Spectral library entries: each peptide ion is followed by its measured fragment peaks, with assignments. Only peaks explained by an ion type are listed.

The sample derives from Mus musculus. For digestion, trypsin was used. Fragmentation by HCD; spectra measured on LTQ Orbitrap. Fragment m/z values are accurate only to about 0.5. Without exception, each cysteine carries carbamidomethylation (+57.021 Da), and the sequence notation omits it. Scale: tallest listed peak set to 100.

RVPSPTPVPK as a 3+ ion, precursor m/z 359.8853
147.2 14 y1
226.3 14 y2-H2O
228.2 13 a2
244.2 100 y2
256.3 53 b2
422.3 27 b4-H2O or y4-H2O
440.3 89 y4 or b4
Estimated confidence: 0.99

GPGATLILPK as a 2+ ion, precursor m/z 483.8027
127.1 57 a2
129.1 100 y1-H2O
147.0 32 y1
155.1 67 b2
212.2 16 b3
226.2 17 y2-H2O
244.2 78 y2
255.1 27 a4
283.2 17 b4
357.2 20 y3
455.3 29 y9++
684.5 21 y6
812.6 44 y8
813.5 14 y8 isotope
Estimated confidence: 0.99

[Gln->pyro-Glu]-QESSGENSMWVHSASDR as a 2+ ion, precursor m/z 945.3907
175.2 25 y1
223.1 14 b2-H2O
241.1 14 b2
290.1 7 y2
328.3 9 b3
377.3 6 y3
397.2 9 b4-H2O
415.2 8 b4
448.2 26 y4
454.2 18 b5-H2O
472.1 11 b5
479.1 8 y8++
517.2 6 y5-H2O
535.3 48 y5
536.3 14 y5 isotope
601.3 25 b6
645.2 9 y11++
654.4 6 y6-H2O
655.3 7 y6-NH3
672.3 100 y6
715.1 6 b7
771.4 34 y7
772.3 9 y7 isotope
784.3 30 b8-H2O
785.4 11 b8-H2O isotope
802.2 40 b8
915.2 12 b9-H2O
936.3 9 parent-H2O++
940.5 6 y8-NH3
957.4 41 y8
958.5 16 y8 isotope
1088.5 12 y9
1102.4 8 b10-NH3
1119.5 10 b10
1175.6 14 y10
1289.7 8 y11
1290.6 7 y11 isotope
1355.6 16 b12
Estimated confidence: 0.99

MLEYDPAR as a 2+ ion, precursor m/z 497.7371
136.1 7 imm. Y
175.1 11 y1
217.2 100 a2
245.2 26 b2
326.3 5 y3-NH3
343.2 66 y3
374.2 8 b3
441.2 4 y4-NH3
458.3 9 y4
621.3 31 y5
622.3 9 y5 isotope
750.4 64 y6
751.3 23 y6 isotope
863.5 18 y7
864.4 7 y7 isotope
Estimated confidence: 0.99

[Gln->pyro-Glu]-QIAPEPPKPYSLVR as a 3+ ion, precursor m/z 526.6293
175.1 10 y1
353.1 6 y9+++
367.7 28 y6++
428.4 30 y11+++
474.4 14 y4
475.3 5 y4 isotope
480.3 6 y8++
528.8 100 y9++
584.4 7 y10-H2O++
593.5 6 y10++
637.4 9 y5
641.9 11 y11++
677.4 14 y12++
734.4 95 y6
735.5 47 y6 isotope
862.5 8 y7
959.6 14 y8
960.6 7 y8 isotope
1056.6 6 y9
Estimated confidence: 0.99